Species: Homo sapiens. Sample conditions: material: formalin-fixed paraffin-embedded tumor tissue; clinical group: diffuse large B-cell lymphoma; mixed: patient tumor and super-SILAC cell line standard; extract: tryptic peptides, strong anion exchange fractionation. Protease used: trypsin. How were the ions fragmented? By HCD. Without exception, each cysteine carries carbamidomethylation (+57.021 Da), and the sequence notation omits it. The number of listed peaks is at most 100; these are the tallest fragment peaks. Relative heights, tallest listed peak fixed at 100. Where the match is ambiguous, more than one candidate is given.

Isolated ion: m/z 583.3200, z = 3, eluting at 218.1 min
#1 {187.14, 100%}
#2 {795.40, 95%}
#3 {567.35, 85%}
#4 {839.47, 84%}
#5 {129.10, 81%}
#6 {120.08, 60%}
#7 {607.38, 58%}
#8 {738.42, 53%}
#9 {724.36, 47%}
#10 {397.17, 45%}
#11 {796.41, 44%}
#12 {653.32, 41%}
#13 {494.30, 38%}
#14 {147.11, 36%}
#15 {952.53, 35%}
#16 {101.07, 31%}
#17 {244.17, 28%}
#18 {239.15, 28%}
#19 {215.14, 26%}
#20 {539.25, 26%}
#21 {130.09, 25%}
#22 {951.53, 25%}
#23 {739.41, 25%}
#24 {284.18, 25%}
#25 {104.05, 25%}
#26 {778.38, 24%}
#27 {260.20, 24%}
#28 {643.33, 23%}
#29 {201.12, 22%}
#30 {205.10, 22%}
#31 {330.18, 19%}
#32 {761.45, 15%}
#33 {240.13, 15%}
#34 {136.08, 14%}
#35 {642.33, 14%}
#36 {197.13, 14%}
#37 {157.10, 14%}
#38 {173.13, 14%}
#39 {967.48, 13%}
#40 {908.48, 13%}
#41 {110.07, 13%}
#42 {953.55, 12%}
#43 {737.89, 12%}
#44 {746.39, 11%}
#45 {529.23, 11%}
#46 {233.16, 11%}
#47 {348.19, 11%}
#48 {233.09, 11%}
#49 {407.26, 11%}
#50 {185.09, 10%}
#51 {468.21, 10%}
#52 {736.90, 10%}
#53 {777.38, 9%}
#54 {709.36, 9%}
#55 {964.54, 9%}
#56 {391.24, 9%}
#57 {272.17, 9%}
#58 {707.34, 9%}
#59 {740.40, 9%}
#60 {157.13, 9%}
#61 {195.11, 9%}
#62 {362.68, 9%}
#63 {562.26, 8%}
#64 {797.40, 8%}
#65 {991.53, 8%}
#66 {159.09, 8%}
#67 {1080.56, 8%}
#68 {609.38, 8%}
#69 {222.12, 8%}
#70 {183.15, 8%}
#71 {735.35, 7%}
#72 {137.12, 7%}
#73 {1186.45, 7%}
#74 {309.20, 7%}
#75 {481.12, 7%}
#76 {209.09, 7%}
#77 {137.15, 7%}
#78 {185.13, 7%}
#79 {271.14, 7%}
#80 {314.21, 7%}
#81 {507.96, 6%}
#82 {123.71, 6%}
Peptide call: KQPPSDAALTMLSFIK picked at isotope +1 [very likely]
Calculated mass: 1745.9386 Da; Matched intensity: 67%; Protein's organism: Homo sapiens; Measured neutral mass: 1746.938 Da (M+1 peak)
Fragment assignments: int. LT-CO (187.14), b8 (795.40), y7 (839.47), y1-H2O (129.10), b2-H2O²⁺ (120.08), y5 (607.38), y6 (738.42), b7 (724.36), int. PPSD (397.17), b6 (653.32), y4 (494.30), y1 (147.11), imm Q (101.07), b2-H2O (239.15), int. LT (215.14), int. PPSDAA (539.25), y1-NH3 (130.09), imm M (104.05), b8-NH3 (778.38), y2 (260.20), int. LS (201.12), int. TM-CO (205.10), int. LSF-H2O (330.18), b2-NH3 (240.13), int. LT-H2O (197.13), int. PS-CO (157.10), int. LS-CO (173.13), b9 (908.48), int. LSF (348.19), int. TM (233.09), y3 (407.26), int. PS (185.09), int. PPSDA (468.21), y14-H2O²⁺ (736.90), b8-H2O (777.38), b7-NH3 (707.34), int. AL-CO (157.13), int. PP (195.11), b7²⁺ (362.68), b10-H2O (991.53), int. AL (185.13)